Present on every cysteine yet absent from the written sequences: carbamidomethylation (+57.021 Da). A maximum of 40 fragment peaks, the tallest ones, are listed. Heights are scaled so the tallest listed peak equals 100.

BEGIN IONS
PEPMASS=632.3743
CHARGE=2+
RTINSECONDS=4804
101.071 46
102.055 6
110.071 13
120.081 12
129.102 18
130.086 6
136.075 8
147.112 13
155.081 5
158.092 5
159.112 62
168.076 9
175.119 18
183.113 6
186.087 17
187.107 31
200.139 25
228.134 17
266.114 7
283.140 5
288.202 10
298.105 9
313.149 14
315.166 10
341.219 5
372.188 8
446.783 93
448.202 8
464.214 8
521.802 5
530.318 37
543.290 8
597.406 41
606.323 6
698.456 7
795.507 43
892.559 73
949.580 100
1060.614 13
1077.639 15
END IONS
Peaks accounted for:
m/z 175.119: y1 +R
m/z 288.202: y2 +L
m/z 597.406: y5 +PLV
m/z 698.456: y6 +T
m/z 795.507: y7 +P
m/z 892.559: y8 +P
m/z 446.783: y8 2+
m/z 949.580: y9 +G
m/z 1077.639: y10 +Q
m/z 187.107: b2 +SV
m/z 315.166: b3 +Q
m/z 372.188: b4 +G
m/z 158.092: y1-NH3
m/z 341.219: y6-NH3 2+
m/z 1060.614: y10-NH3
m/z 530.318: y10-H2O 2+
m/z 159.112: a2
m/z 155.081: internal GP
m/z 186.087: internal QG
m/z 200.139: internal VQ-CO
m/z 228.134: internal VQ
m/z 283.140: internal QGP
m/z 101.071: immonium Q
Best match: SVQGPPTPLVLR
Reliability: 99%
Other candidates: -
PTMs: none | Theoretical neutral mass: 1262.7347 Da | Mass error: -0.5 ppm | Share of listed intensity explained: 82% | Bond coverage: 8 of 11 | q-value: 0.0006 | Residues the ladder does not order: S1-V2, P8-V10

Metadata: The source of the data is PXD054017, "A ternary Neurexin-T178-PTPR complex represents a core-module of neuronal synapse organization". The study covers Mus musculus and Rattus norvegicus. Sample details: material: brain membrane fraction; treatment: none (input membranes); method: Q Exactive HF-X, HCD top25. Digestion was done with trypsin. Tandem mass spectra were obtained by HCD.